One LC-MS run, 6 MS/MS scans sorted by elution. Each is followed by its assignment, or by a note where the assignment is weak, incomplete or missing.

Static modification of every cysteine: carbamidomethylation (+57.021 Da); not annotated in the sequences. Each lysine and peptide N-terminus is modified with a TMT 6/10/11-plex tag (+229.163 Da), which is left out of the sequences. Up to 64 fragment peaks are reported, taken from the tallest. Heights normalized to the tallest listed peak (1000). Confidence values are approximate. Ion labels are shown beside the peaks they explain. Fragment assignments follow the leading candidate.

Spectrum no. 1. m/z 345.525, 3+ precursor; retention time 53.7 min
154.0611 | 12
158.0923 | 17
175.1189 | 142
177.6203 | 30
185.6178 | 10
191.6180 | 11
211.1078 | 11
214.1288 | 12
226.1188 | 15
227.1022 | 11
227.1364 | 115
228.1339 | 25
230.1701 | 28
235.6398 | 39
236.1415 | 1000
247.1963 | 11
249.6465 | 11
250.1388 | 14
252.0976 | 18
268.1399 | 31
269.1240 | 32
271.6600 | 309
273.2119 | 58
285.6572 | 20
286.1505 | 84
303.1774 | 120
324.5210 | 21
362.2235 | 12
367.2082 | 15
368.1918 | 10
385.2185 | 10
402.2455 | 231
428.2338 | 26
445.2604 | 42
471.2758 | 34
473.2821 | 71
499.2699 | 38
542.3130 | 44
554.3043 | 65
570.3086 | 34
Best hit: not identified

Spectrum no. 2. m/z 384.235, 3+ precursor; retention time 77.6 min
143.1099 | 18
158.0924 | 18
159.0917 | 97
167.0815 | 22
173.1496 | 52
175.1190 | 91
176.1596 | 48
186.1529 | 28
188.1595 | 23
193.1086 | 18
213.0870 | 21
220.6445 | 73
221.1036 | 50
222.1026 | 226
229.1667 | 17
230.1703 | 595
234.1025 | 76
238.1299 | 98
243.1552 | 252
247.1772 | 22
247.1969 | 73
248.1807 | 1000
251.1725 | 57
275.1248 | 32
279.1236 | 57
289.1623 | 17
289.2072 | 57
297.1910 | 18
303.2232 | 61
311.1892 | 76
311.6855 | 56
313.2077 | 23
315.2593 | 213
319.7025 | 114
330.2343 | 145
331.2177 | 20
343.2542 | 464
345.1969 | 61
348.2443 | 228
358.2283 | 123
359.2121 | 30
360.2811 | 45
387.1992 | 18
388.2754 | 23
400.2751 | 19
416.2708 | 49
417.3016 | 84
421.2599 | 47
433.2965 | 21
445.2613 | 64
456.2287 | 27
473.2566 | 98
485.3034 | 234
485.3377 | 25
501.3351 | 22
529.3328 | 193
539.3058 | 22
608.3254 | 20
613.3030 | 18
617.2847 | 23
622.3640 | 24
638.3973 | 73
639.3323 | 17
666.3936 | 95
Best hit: unknown

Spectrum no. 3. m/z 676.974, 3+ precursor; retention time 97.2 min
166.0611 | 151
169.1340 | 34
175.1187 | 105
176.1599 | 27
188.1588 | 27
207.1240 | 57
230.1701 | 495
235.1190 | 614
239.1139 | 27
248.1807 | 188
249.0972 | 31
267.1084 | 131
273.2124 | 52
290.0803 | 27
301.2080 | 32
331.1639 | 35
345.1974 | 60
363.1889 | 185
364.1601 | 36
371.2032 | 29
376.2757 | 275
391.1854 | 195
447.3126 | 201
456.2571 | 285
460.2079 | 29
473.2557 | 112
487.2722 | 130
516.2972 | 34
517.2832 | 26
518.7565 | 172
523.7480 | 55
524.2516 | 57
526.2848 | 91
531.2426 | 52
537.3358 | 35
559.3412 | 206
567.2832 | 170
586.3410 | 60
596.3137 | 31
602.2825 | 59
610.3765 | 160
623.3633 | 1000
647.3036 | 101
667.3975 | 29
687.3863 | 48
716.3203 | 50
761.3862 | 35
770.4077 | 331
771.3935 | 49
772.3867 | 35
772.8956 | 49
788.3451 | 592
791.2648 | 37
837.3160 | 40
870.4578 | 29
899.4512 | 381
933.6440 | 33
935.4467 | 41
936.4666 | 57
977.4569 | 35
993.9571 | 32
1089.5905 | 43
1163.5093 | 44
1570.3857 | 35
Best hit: no reliable match

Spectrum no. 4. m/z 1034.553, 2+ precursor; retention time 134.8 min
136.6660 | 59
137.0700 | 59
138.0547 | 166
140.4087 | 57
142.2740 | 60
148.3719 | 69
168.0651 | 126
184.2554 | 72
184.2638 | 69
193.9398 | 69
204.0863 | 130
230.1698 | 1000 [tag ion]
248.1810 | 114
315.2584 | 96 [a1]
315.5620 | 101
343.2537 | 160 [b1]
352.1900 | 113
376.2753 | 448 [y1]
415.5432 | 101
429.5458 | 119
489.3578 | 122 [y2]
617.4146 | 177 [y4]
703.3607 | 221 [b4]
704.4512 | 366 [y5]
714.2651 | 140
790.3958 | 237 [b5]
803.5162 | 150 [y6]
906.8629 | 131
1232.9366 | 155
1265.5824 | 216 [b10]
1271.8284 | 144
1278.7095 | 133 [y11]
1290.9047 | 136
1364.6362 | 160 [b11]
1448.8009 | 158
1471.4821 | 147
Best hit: LACESASSTEVSGALK (99%)

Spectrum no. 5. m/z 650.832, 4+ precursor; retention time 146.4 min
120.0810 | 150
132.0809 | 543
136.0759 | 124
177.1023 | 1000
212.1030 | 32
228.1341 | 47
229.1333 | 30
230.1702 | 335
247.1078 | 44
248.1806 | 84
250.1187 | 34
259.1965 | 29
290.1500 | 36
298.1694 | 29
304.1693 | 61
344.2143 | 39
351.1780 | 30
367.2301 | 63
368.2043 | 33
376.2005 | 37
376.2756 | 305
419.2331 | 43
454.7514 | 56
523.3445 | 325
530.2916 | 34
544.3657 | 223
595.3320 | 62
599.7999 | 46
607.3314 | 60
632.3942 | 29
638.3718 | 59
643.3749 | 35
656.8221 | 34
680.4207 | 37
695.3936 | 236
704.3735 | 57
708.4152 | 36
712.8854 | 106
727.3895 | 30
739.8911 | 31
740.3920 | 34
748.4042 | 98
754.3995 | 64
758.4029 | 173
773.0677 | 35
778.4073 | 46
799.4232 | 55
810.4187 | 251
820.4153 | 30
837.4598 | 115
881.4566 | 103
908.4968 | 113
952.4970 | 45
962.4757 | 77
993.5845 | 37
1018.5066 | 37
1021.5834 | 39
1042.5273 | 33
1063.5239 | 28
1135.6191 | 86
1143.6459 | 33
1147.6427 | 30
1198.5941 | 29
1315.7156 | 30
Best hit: none found

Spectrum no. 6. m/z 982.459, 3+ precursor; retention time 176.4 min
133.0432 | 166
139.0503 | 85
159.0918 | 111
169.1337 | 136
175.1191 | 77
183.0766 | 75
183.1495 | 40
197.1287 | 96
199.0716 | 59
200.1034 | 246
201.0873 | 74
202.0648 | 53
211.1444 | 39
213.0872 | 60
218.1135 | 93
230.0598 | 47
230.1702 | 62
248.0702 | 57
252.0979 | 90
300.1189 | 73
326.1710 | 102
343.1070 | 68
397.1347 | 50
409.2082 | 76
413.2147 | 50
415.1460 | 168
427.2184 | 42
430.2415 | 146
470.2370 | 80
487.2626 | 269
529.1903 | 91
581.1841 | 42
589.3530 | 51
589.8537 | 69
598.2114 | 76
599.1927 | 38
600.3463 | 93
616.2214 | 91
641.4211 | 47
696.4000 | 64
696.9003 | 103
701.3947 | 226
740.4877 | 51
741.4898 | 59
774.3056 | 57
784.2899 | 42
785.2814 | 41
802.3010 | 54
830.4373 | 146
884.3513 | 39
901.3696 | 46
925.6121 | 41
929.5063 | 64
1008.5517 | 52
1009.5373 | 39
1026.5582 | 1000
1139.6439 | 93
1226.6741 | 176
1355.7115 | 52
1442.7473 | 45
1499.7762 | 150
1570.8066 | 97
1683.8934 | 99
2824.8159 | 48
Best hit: unknown

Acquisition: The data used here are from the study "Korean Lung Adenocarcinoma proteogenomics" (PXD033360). Organism of origin: Homo sapiens. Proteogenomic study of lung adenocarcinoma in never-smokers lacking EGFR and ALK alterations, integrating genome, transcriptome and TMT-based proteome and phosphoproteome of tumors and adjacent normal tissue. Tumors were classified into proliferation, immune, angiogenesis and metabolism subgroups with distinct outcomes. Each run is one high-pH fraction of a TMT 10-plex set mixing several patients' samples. Sample details: material: lung tissue; clinical group: never-smoker lung adenocarcinoma without EGFR or ALK alteration; extract: tryptic peptides, high-pH reversed-phase fraction, global proteome; fraction: 14. The proteins were cleaved with trypsin. Instrument: Q Exactive; fragmentation: HCD.